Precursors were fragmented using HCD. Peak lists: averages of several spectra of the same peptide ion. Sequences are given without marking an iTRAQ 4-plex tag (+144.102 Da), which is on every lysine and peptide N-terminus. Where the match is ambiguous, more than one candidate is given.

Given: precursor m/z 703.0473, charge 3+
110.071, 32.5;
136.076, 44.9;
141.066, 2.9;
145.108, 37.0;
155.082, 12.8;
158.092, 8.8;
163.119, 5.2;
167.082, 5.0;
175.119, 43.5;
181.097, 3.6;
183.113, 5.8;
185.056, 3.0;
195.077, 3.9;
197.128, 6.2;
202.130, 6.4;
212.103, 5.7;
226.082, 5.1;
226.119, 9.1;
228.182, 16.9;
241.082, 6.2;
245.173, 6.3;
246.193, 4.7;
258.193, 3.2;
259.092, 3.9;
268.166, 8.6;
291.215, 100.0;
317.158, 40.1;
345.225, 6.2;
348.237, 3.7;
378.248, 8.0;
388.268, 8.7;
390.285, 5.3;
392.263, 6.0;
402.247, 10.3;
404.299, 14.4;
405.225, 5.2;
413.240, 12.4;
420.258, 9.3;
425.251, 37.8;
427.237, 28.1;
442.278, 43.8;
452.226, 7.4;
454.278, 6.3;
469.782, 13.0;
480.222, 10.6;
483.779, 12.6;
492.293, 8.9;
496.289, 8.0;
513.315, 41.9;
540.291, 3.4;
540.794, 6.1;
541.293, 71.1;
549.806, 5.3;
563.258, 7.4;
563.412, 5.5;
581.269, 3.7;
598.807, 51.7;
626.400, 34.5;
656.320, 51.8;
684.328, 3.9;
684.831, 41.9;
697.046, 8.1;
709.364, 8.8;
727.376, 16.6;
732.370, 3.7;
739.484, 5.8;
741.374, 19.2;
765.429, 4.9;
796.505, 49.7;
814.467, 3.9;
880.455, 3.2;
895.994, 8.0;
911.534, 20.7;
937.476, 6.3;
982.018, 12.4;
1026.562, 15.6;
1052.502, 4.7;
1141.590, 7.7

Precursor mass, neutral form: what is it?
With 1.00728 as the proton mass, (m/z − 1.00728) × 3 = 2106.120 Da.

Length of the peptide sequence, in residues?
A total of 17 residues.

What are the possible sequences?
GDYTKLDDDGLIAPGIR
Estimated confidence: near certain

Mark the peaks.
136.076 Imm-Y
145.108 whole tag
155.082 int PG
158.092 y1-NH3
175.119 y1
202.130 b1
226.119 int APG
268.166 int PGI
317.158 b2
345.225 y3
425.251 y4-NH3
427.237 b5 2+
442.278 y4
452.226 a3
480.222 b3
483.779 b6 2+
496.289 y5-NH3
513.315 y5
541.293 b7 2+
563.258 b4-H2O
581.269 b4
598.807 b8 2+
626.400 y6
656.320 b9 2+
684.831 b10 2+
697.046 precursor-H2O 3+
732.370 b11-H2O 2+
739.484 y7
741.374 b11 2+
796.505 y8
814.467 y14 2+
895.994 y15 2+
911.534 y9
1026.562 y10
1141.590 y11

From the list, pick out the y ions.
y1, y3, y4, y5, y6, y7, y8, y9, y10, y11, y14 and y15.

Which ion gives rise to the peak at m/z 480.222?
The peak at m/z 480.222 is b3: the first 3 residues (GDY), charge 1+.

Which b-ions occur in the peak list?
b1, b2, b3, b4, b5, b6, b7, b8, b9, b10 and b11.